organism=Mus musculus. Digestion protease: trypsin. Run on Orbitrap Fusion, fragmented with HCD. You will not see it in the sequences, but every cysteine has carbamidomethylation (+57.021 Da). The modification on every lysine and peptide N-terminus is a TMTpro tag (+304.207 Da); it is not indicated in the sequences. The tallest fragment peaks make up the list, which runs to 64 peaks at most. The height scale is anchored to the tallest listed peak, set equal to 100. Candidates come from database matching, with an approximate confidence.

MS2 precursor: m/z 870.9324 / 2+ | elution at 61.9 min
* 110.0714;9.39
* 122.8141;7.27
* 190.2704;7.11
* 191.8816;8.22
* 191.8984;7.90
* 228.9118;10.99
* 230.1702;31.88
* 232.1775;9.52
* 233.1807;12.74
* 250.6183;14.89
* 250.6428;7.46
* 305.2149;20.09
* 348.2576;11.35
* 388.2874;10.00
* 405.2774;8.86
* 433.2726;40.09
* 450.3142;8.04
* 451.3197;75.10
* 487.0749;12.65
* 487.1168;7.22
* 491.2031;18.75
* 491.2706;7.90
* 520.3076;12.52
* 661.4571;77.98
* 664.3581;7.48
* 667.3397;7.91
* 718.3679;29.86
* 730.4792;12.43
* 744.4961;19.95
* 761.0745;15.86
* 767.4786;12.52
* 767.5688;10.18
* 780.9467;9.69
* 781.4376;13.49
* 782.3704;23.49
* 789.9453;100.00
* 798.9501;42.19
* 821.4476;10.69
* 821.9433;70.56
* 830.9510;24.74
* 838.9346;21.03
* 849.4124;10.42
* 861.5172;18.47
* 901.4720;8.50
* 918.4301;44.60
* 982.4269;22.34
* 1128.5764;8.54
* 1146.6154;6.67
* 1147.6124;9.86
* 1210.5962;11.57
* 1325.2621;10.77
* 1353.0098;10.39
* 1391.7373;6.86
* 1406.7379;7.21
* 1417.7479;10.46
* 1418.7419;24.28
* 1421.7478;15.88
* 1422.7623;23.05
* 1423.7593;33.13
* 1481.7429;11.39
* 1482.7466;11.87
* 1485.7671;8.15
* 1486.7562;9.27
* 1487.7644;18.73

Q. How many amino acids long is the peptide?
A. 9 residues.

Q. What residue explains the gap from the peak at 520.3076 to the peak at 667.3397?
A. The gap is 147.0321, which matches methionine (M) with oxidation, residue mass 147.0354.

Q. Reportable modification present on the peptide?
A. Yes, specifically oxidation on M3 and phosphorylation on S6.

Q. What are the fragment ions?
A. cleaved tag (305.2149); a1 (405.2774); b1 (433.2726); y1 (451.3197); b2 (520.3076); y3 (661.4571); b3 (667.3397); b4-CH4SO (718.3679); y4-H3PO4 (730.4792); b4 (782.3704); parent-H3PO4 2+ (821.9433); parent-CH4SO 2+ (838.9346); b5-CH4SO (849.4124); y5-H3PO4 (861.5172); b6-H3PO4 (982.4269)

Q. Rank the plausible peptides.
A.
1) QSM[+15.9949]DMS[+79.9663]PIK (very strong)

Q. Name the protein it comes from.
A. ATP-dependent RNA helicase DHX8 (Dhx8, A2A4P0), residues 479 to 487.

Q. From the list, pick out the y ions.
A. y1 and y3.

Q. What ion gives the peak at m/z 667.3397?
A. m/z 667.3397 corresponds to b3, i.e. the first 3 residues (QSM), charge 1+.

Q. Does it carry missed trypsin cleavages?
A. No missed sites.